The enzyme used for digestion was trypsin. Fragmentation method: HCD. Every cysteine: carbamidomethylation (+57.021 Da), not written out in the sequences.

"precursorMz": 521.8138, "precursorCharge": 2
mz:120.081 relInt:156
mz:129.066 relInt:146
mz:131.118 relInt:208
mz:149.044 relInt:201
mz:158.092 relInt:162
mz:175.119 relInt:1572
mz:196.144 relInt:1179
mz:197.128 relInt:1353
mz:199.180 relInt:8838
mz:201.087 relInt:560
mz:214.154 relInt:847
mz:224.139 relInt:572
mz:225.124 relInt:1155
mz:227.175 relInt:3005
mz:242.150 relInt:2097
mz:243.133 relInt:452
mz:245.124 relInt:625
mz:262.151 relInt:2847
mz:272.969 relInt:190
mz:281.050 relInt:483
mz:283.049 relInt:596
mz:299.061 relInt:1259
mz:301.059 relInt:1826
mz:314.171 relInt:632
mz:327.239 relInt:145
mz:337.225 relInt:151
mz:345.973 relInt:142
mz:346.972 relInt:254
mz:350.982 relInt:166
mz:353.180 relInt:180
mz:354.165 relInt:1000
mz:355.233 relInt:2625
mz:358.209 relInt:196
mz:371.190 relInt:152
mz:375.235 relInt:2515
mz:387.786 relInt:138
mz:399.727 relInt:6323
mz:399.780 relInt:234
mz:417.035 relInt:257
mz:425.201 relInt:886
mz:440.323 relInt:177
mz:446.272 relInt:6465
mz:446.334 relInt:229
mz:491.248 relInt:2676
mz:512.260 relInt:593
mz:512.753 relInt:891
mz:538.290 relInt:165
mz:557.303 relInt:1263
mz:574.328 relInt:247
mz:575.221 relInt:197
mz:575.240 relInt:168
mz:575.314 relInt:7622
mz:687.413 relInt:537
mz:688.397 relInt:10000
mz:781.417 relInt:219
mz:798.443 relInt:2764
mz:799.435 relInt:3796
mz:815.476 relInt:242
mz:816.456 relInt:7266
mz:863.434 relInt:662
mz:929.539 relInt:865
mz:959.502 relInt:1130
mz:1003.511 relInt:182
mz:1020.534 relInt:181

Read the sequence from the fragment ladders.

The neutral mass is 1041.613 Da for the 2+ precursor at m/z 521.8138.

We read the y series from the C-terminus, starting from water plus a proton (19.018):
y1 175.119: +156.101 = R
y2 262.151: +87.032 = S
y3 375.235: +113.084 = L/I
y4 446.272: +71.037 = A
y5 575.314: +129.042 = perhaps E
y6 688.397: +113.083 = L/I
y7 816.456: +128.059 = Q
y8 929.539: +113.083 = L/I
Step from the final y ion to the whole peptide (MH+): 113.08 = L/I

Reading from the N-terminal end, the b series starts at a proton (1.007):
b2 227.175: +226.168 = perhaps L/I + L/I
b3 355.233: +128.058 = Q

These singly charged ions give only part of the sequence: LLQL[129.042 Da]ALSR. Any L could be I.

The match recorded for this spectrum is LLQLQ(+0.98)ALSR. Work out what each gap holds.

Gap 129.042 -> Q(+0.98) (129.043)
Peptide mass: 1041.618 Da (calculated).

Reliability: almost certain
Explained peaks: 158.092 y1-NH3; 175.119 y1; 199.180 a2; 201.087 int Q(+0.98)A; 214.154 int LQ-CO; 227.175 b2; 242.150 int LQ; 243.133 int LQ(+0.98); 245.124 y2-NH3; 262.151 y2; 314.171 int LQ(+0.98)A; 327.239 a3; 337.225 b3-H2O; 355.233 b3; 358.209 y3-NH3; 371.190 int QLQ(+0.98); 375.235 y3; 399.727 y7-H2O++; 446.272 y4; 557.303 y5-H2O; 575.314 y5; 688.397 y6; 798.443 y7-H2O; 799.435 y7-NH3; 816.456 y7; 929.539 y8